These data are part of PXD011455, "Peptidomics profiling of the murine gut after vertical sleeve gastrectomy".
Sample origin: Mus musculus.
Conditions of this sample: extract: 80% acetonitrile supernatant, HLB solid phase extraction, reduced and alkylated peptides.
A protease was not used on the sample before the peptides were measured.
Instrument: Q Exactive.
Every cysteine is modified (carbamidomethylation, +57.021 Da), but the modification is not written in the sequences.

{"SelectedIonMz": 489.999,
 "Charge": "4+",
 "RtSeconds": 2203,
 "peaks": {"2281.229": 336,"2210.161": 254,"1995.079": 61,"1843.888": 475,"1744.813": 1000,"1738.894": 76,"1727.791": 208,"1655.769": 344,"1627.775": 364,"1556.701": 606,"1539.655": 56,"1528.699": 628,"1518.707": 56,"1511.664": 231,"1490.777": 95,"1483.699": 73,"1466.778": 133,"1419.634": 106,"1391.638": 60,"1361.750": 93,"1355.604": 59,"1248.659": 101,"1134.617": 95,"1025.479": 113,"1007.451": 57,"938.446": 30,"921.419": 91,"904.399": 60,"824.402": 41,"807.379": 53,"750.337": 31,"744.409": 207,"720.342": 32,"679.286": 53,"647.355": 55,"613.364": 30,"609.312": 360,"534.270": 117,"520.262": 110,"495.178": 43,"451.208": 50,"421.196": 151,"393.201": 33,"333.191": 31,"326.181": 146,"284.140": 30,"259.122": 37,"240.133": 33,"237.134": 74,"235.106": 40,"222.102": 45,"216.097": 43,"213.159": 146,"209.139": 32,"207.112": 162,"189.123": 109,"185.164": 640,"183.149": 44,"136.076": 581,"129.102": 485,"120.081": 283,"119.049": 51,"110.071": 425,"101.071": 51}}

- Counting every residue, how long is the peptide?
  Length: 17 residues.

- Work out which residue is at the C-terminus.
  Residue: alanine (A).

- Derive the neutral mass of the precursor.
  Computed: 1955.967 Da. Method: (m/z − 1.00728) × 4.

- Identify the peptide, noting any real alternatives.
  * IVGGFKCEKNSQPWHVA (prob. 0.99)

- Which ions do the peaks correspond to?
  101.071 [imm Q]; 110.071 [imm H]; 120.081 [imm F]; 185.164 [a2]; 189.123 [y2]; 213.159 [b2]; 326.181 [y3]; 333.191 [internal GFK]; 421.196 [internal PWH]; 520.262 [internal PWHV]; 609.312 [y5]; 720.342 [y6-17]; 807.379 [y7-17]; 824.402 [y7]; 921.419 [y8-17]; 938.446 [y8]; 1355.604 [y11]; 1483.699 [y12]; 1727.791 [y15-17]; 1744.813 [y15]; 1843.888 [y16]

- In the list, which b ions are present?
  b2.

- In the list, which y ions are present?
  y2, y3, y5, y7, y8, y11, y12, y15 and y16.

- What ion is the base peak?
  The peak at m/z 1744.813 is y15: the last 15 residues (GGFKCEKNSQPWHVA), charge 1+.